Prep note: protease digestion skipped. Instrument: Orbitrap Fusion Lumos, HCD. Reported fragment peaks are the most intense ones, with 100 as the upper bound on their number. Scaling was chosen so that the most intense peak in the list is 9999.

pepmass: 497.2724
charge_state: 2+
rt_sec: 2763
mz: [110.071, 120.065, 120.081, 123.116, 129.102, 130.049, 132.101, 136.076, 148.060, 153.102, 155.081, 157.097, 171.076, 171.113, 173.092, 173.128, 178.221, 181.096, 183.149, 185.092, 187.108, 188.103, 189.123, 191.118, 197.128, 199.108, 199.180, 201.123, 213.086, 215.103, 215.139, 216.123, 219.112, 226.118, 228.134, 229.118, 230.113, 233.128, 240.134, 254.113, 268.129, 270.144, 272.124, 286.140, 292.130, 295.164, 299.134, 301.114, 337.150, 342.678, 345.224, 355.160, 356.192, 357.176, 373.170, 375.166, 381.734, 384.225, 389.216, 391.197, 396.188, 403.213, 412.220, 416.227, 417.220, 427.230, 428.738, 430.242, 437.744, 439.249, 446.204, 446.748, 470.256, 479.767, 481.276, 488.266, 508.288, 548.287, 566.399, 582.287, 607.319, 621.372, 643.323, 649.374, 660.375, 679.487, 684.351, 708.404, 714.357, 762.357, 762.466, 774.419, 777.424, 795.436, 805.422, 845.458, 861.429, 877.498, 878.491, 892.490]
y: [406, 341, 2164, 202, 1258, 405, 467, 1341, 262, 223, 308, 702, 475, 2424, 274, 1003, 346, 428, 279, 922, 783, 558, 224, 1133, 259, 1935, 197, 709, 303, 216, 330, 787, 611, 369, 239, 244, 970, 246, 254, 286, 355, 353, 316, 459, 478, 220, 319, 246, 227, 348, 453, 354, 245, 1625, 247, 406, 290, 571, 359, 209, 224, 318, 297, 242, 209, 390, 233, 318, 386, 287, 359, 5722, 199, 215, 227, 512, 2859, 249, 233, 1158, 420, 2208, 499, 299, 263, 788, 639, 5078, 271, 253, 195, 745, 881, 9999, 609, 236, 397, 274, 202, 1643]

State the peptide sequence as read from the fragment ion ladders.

Precursor: m/z 497.2724; charge: 2+; neutral mass: 992.530 Da.

Reading from the C-terminal end, the y series starts at water plus a proton (19.018):
y2 189.123: +170.105 = maybe A + V, or G + L/I; order not shown
y3 345.224: +156.101 = R
y4 508.288: +163.064 = Y
y5 621.372: +113.084 = L/I
y6 708.404: +87.032 = S
y7 795.436: +87.032 = S
y8 892.490: +97.054 = P
MH+ exceeds the last y ion by 101.05, corresponding to T

Take a proton (1.007) as the start and read the b series from the N-terminus:
b2 199.108: +198.101 = maybe P + T; order not shown
b3 286.140: +87.032 = S
b4 373.170: +87.030 = S
b ion 805.422: +432.252 = unidentified residues
Mass difference, last b ion to MH+ minus H2O: 170.10 = maybe A + V, or G + L/I; order not shown

Sequence with mass gaps: TPSSLYR(170.105 Da). Any L could be I.

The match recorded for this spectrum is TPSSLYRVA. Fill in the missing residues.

- VA: calculated 170.106, observed 170.105
The peptide's calculated mass is 992.529 Da.

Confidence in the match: near certain, 99%
Marked peaks:
136.076,imm(Y)
157.097,PS-CO internal
171.113,a2
173.128,SL-CO internal
181.096,b2-H2O
185.092,PS internal
189.123,y2
199.108,b2
201.123,SL internal
254.113,PSS-H2O internal
268.129,b3-H2O
272.124,PSS internal
286.140,b3
345.224,y3
355.160,b4-H2O
373.170,b4
389.216,y7-H2O++
403.213,b7++
437.744,y8-H2O++
446.748,y8++
488.266,precursor-H2O++
508.288,y4
621.372,y5
708.404,y6
777.424,y7-H2O
795.436,y7
805.422,b7
892.490,y8